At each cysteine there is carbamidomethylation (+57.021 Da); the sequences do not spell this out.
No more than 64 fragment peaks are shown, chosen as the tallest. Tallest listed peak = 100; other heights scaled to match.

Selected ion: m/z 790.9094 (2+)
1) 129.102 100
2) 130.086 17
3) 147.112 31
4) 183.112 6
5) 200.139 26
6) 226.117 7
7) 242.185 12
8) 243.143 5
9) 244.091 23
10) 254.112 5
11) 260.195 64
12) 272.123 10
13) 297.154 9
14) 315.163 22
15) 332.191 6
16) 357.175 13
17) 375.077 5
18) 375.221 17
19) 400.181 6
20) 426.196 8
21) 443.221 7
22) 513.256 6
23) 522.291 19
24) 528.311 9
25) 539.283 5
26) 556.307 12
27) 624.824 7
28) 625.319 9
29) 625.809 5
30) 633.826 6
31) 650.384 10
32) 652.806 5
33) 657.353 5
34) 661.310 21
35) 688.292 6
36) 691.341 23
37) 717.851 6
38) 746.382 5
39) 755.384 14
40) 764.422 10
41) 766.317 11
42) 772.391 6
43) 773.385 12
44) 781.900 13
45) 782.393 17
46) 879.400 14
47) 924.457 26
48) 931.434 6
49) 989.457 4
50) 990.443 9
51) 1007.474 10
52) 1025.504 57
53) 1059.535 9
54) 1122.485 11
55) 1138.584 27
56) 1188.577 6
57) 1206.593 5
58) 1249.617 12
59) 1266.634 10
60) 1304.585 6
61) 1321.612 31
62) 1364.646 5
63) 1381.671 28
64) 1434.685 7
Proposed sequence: AKDQLTCNKFDLK (0.99)
Mods: only the fixed ones; Monoisotopic mass: 1579.8028 Da; Neutral mass: 1579.804 Da; Order not fixed by the main ion series: none
Labelled peaks: 129.102 -> y1-H2O, 260.195 -> y2, 1025.504 -> y8, 1321.612 -> b11, 147.112 -> y1, 1381.671 -> y11, 1138.584 -> y9, 200.139 -> b2, 924.457 -> y7, 244.091 -> int. DQ, 691.341 -> y11²⁺, 315.163 -> b3, 661.310 -> b11²⁺, 522.291 -> y4, 782.393 -> prec-NH3²⁺, 375.221 -> y3, 130.086 -> y1-NH3, 755.384 -> y12²⁺, 781.900 -> prec-H2O²⁺, 357.175 -> int. DQL, 242.185 -> y2-H2O, 556.307 -> b5, 1249.617 -> y10-NH3, 764.422 -> y6, 650.384 -> y5, 1266.634 -> y10, 625.319 -> y10-NH3²⁺, 528.311 -> a5, 297.154 -> b3-H2O, 426.196 -> b4-NH3, 443.221 -> b4, 1434.685 -> b12, 624.824 -> y10-H2O²⁺, 513.256 -> y8²⁺, 1188.577 -> b10-H2O, 717.851 -> b12²⁺, 1304.585 -> b11-NH3, 931.434 -> b8, 183.112 -> b2-NH3, 633.826 -> y10²⁺, 657.353 -> b6, 1364.646 -> y11-NH3, 539.283 -> b5-NH3, 243.143 -> int. NK, 1206.593 -> b10, 746.382 -> y12-H2O²⁺

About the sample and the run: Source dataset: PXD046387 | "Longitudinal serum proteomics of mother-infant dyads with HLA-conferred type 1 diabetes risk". The origin of the sample is Homo sapiens. Serum proteomes were profiled longitudinally in mother-infant dyads with HLA-conferred type 1 diabetes susceptibility, where infants were weaned to extensively hydrolyzed or regular infant formula. Maternal samples were taken in pregnancy, at delivery and postpartum, and infant samples from cord blood onward, to study feeding effects, dyad correlations and perinatal and age-related changes. Digest: trypsin. The mass spectrometer used was Q Exactive HF, with HCD as the fragmentation method.